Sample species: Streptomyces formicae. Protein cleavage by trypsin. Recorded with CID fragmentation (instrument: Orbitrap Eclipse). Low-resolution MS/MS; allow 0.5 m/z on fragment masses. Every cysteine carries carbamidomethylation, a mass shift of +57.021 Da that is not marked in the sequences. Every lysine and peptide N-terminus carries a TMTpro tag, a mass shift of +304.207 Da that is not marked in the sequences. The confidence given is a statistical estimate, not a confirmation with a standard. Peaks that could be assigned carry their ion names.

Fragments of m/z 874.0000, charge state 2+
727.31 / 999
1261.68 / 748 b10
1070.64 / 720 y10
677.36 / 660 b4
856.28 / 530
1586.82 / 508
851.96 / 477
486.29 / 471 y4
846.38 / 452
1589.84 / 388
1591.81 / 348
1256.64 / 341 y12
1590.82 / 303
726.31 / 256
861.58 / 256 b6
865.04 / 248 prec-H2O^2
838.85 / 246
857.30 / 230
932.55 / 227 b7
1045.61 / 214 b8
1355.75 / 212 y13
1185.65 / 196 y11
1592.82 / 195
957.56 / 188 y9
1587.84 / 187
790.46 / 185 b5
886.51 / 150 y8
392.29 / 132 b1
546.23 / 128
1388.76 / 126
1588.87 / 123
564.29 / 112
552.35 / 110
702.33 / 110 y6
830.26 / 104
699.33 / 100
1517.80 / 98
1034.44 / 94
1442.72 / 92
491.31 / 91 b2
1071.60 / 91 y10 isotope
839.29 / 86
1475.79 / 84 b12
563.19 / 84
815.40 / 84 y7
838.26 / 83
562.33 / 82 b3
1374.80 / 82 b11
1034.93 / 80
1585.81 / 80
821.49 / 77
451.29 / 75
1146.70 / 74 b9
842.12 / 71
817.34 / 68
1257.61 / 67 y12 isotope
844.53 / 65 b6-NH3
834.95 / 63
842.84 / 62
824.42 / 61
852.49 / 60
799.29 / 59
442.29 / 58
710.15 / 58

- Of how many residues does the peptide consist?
  14 residues long.

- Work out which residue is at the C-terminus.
  The residue is arginine (R).

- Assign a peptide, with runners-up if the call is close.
  1. SVADLAAITDITPR	99%

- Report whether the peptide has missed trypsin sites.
  It has none.

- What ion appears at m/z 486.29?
  m/z 486.29 corresponds to y4, i.e. the last 4 residues (ITPR), charge 1+.

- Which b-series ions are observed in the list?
  b1, b2, b3, b4, b5, b6, b7, b8, b9, b10, b11 and b12.